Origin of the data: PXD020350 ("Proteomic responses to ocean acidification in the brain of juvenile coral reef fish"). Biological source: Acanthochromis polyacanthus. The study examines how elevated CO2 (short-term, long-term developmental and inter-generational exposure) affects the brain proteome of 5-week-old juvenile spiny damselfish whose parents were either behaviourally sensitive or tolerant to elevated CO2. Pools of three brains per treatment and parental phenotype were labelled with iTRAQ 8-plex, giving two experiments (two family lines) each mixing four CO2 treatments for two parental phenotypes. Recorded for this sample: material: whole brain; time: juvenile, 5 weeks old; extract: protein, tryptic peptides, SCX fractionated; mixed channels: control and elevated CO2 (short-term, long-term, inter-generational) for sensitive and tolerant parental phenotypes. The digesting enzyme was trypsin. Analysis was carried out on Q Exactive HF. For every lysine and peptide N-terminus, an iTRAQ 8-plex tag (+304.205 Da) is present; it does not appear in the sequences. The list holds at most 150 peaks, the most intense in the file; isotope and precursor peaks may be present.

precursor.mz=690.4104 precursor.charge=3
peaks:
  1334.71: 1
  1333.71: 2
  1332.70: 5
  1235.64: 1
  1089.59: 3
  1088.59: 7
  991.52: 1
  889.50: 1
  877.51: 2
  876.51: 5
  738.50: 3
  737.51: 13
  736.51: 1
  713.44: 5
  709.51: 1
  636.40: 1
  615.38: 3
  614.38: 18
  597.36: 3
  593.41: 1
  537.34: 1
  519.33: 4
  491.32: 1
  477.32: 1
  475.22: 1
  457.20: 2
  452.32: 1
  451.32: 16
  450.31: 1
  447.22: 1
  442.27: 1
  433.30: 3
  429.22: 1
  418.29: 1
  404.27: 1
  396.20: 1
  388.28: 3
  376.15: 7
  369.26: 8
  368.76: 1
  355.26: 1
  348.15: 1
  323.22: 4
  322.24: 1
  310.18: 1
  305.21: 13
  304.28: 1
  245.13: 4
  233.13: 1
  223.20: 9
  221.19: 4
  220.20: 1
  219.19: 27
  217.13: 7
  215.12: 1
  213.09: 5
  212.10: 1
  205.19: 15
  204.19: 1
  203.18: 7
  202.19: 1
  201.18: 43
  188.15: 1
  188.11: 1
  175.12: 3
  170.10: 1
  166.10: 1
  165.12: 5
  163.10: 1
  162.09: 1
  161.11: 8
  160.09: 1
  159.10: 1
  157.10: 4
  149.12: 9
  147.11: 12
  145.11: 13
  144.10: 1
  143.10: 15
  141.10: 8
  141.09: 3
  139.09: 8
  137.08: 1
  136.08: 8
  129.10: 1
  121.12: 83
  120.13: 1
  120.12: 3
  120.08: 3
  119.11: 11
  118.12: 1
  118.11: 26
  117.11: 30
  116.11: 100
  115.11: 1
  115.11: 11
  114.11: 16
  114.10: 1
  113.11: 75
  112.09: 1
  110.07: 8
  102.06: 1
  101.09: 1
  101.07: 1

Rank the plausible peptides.
  KPFPDYVYK: 99%

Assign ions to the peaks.
* 113.11 = tag reporter
* 114.10 = tag reporter
* 114.11 = tag reporter
* 115.11 = tag reporter
* 115.11 = tag reporter
* 116.11 = tag reporter
* 117.11 = tag reporter
* 118.11 = tag reporter
* 118.12 = tag reporter
* 119.11 = tag reporter
* 120.12 = tag reporter
* 121.12 = tag reporter
* 136.08 = imm. Y
* 137.08 = imm. Y+i
* 305.21 = intact tag
* 369.26 = b1^2
* 433.30 = y1-18
* 451.32 = y1
* 452.32 = y1+i
* 457.20 = internal PFPD
* 475.22 = internal PDYV
* 491.32 = b3^2
* 597.36 = b5^2
* 614.38 = y2
* 615.38 = y2+i
* 709.51 = a1
* 713.44 = y3
* 737.51 = b1
* 876.51 = y4
* 877.51 = y4+i
* 991.52 = y5
* 1088.59 = y6
* 1089.59 = y6+i
* 1235.64 = y7
* 1332.70 = y8
* 1333.71 = y8+i
* 1334.71 = y8+2i

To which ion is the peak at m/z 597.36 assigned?
It is b5^2 at m/z 597.36: the first 5 residues (KPFPD), charge 2+.

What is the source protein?
Dihydropyrimidinase-related protein 2 (A0A3Q1GS24), residues 548 to 556; the same sequence is also encoded elsewhere (other genes: 1).